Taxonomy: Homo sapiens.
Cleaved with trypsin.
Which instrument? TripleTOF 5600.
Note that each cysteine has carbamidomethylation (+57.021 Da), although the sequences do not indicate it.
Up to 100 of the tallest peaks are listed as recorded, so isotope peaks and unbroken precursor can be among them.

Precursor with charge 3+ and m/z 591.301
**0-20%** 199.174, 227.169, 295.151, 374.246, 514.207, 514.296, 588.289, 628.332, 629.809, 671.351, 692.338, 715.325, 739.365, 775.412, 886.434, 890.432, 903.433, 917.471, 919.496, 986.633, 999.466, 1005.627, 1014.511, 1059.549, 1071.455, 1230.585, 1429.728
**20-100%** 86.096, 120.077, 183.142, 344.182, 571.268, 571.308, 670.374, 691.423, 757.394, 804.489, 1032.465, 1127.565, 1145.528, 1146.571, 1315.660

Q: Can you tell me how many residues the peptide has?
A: Number of residues: 15.

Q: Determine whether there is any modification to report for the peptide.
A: No modifications to list.

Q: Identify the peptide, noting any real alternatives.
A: RLWDVSCDLLGLPID
Confidence in the match: 0.99

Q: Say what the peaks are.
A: 86.096 [L/I immonium], 344.182 [y3], 514.296 [y5], 571.308 [b4], 629.809 [b10(2+)], 670.374 [b5], 757.394 [b6], 1032.465 [b8], 1145.528 [b9], 1315.660 [b11]

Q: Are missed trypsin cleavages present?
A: 1, after R1.

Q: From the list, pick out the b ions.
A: b4, b5, b6, b8, b9, b10 and b11.